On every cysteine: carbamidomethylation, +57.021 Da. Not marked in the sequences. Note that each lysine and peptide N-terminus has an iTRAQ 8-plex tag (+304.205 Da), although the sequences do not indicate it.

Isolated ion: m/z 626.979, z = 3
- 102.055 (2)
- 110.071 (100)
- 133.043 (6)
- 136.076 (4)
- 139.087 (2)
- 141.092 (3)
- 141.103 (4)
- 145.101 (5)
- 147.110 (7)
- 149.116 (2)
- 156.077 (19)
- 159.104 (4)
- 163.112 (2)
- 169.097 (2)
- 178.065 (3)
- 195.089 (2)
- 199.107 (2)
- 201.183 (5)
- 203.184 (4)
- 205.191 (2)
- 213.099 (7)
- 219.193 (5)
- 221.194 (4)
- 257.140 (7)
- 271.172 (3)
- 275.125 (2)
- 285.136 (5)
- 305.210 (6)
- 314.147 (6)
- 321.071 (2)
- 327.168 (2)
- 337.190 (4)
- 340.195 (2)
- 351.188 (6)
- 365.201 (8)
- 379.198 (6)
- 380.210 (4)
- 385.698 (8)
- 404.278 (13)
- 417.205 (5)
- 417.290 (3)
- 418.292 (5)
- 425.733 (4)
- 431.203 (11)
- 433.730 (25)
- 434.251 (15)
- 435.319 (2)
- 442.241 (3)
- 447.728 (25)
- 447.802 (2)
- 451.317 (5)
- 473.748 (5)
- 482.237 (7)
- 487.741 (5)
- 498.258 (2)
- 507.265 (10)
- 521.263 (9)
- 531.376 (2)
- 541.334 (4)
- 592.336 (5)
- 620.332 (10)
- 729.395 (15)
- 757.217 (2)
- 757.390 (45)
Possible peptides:
1) VHCCLYFIPATGH, 99%
PTMs: only the fixed ones
Elemental formula: C78[13C]7H127N22[15N]O21S2
Calculated mass: 1877.9224 Da
Bond coverage: 9 of 12
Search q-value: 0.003
Neutral mass: 1877.915 Da
Peptide ends: one end was not made by the enzyme
Fragment annotation: y1 (156.077), y2 (213.099), y3 (314.147), y5 (482.237), b1 (404.278), b2 (541.334), b2(2+) (271.172), b3(2+) (351.188), b4(2+) (431.203), b5(2+) (487.741), y2-18 (195.089), internal PATG (327.168), Imm-H (110.071), Imm-C(cam) (133.043), Imm-Y (136.076), cleaved tag (305.210)

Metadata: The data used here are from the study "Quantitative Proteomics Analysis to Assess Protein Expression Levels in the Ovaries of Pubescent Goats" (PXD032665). The sample derives from Capra hircus. Experimental condition: strain: Anhui white goat; material: ovary; itraq mix: prepubertal and pubertal ovaries. Enzyme: trypsin. Acquisition was done on Q Exactive HF.